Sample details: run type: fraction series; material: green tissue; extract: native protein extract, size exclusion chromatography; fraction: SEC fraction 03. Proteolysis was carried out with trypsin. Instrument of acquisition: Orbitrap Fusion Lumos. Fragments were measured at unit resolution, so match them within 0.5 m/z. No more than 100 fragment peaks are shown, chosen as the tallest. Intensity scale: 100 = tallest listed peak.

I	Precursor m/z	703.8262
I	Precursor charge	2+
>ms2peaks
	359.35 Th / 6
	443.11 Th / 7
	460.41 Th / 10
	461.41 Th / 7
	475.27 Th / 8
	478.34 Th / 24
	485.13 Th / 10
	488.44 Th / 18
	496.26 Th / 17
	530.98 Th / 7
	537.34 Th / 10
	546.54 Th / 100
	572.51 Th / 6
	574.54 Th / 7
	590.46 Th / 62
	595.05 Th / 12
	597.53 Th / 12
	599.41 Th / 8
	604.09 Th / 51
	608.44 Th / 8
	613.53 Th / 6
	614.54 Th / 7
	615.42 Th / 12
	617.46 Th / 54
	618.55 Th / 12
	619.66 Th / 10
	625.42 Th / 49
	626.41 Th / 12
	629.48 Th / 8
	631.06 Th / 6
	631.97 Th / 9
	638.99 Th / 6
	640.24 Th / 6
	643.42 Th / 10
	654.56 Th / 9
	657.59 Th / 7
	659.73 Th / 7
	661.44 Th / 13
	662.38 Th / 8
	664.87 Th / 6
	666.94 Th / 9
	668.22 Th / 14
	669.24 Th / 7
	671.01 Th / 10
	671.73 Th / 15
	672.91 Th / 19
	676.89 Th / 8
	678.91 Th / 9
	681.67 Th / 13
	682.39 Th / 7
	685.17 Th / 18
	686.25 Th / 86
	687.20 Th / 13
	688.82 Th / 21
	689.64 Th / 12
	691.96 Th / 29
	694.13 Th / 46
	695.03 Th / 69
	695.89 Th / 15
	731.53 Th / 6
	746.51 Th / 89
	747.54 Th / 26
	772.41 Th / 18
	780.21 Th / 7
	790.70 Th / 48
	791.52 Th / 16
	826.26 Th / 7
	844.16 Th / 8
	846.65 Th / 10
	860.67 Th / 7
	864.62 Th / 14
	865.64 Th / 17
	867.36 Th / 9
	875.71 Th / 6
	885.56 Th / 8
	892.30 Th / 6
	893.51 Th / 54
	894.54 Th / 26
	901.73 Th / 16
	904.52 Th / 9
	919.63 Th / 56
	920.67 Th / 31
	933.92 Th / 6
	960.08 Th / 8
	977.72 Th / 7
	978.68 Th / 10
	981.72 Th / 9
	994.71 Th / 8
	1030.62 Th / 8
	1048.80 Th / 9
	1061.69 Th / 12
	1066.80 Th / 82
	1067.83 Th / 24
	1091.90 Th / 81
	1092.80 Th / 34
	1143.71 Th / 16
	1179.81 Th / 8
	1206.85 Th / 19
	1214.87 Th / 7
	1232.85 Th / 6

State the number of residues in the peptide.
The peptide has 12 residues.

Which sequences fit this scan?
#1 EADPTFEEELAR - 0.99

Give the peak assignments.
y3+ (359.35), y4+ (488.44), y9++ (546.54), y10++ (604.09), y5+ (617.46), y5+ iso1 (618.55), b6-H2O+ (643.42), b6+ (661.44), parent-H2O++ (695.03), y6+ (746.51), y6+ iso1 (747.54), b7+ (790.70), b7+ iso1 (791.52), y7-H2O+ (875.71), y7+ (893.51), y7+ iso1 (894.54), b8+ (919.63), b8+ iso1 (920.67), y8-NH3+ (977.72), y8+ (994.71), b9-H2O+ (1030.62), b9+ (1048.80), y9+ (1091.90), y9+ iso1 (1092.80), b10-H2O+ (1143.71), y10+ (1206.85), b11-H2O+ (1214.87), b11+ (1232.85)

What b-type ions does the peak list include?
b6, b7, b8, b9 and b11.